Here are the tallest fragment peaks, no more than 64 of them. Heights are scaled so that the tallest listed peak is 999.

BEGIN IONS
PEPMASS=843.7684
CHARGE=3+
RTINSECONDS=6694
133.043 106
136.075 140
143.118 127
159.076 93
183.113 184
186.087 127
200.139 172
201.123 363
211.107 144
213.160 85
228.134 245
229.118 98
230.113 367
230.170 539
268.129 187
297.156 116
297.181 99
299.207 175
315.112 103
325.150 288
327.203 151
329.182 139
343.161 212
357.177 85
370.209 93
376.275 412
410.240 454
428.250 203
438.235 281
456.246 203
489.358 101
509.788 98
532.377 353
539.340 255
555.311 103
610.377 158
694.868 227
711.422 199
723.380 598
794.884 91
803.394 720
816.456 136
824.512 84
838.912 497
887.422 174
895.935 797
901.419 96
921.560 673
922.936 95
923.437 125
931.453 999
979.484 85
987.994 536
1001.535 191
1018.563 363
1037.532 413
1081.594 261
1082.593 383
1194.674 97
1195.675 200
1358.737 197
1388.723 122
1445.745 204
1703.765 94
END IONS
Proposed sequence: EVGGIVLANAC(+57.02)GPC(+57.02)IGQWDRK(+229.16) (very high)
Modified residues: carbamidomethylation on C11, carbamidomethylation on C14 and a TMT 6/10/11-plex tag on K21; Elemental formula: C106[13C]4H178N31[15N]O32S2; Theoretical neutral mass: 2528.2831 Da; Error: +0.1 ppm; Explained intensity: 69%; Protein match: Aconitate hydratase, mitochondrial (ACO2, A0ABI8ADN6); Residues whose order the peaks leave open: E1-V2, P13-I15, G16-D19
Annotation: 931.453 -> y(14)++ | 895.935 -> y(13)++ | 803.394 -> y(11)++ | 723.380 -> y(10)++ | 230.170 -> cleaved tag | 987.994 -> y(15)++ | 838.912 -> y(12)++ | 1037.532 -> y(16)++ | 376.275 -> y(1)+ | 1018.563 -> y(6)+ | 201.123 -> a(2)+ | 532.377 -> y(2)+ | 325.150 -> b(4)-H2O+ | 438.235 -> b(5)-H2O+ | 228.134 -> int. GGI | 694.868 -> y(9)++ | 343.161 -> b(4)+ | 1445.745 -> y(10)+ | 428.250 -> a(5)+ | 456.246 -> b(5)+ | 1001.535 -> y(6)-NH3+ | 268.129 -> b(3)-H2O+ | 887.422 -> y(13)-NH3++ | 327.203 -> int. VGGI | 211.107 -> b(2)-H2O+ | 816.456 -> y(4)-NH3+ | 186.087 -> int. AN | 923.437 -> y(14)-NH3++ isotope | 1388.723 -> y(9)+ | 133.043 -> immonium C(cam) | 315.112 -> int. C(+57.02)GP | 555.311 -> b(6)+ | 229.118 -> b(2)+ | 509.788 -> y(6)++ | 922.936 -> y(14)-NH3++ | 370.209 -> int. LANA | 794.884 -> y(11)-NH3++ | 213.160 -> int. IV | 979.484 -> y(15)-NH3++

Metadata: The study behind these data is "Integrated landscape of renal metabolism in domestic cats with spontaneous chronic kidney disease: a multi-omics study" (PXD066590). The sample under study is from Felis catus. Experimental condition: material: kidney medulla. The digesting enzyme was trypsin. The peptides were measured on Orbitrap Fusion Lumos.